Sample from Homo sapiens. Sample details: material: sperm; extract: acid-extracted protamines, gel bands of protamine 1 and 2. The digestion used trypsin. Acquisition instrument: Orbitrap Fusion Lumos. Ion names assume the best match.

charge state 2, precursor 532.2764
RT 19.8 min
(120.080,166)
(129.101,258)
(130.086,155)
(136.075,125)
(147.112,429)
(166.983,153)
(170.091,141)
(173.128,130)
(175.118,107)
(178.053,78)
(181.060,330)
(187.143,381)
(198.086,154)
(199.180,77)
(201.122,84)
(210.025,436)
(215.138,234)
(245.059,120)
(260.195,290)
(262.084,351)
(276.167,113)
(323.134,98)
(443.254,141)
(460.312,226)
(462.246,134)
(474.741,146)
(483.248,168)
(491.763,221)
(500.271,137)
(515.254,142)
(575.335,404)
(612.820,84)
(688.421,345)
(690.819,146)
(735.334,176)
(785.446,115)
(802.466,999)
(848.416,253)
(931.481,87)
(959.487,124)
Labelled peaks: y1-H2O (129.101) | y1-NH3 (130.086) | y1 (147.112) | int SL-CO (173.128) | b2-CH4SO (198.086) | int SL (201.122) | b2-NH3 (245.059) | y2 (260.195) | b2 (262.084) | y4 (460.312) | y5 (575.335) | y6 (688.421) | y7-NH3 (785.446) | y7 (802.466) | y8-H2O (931.481)
Peptide call: NM(ox)NLDSLLK, secure
Modified residues: oxidation on M2; Chemical formula: C44H78N12O16S; Error: +0.3 ppm; Matched intensity: 49%; Backbone bonds with an ion: 6 of 8; Measured neutral mass: 1062.538 Da; Residues the ladder does not order: N1-M2, S6-L7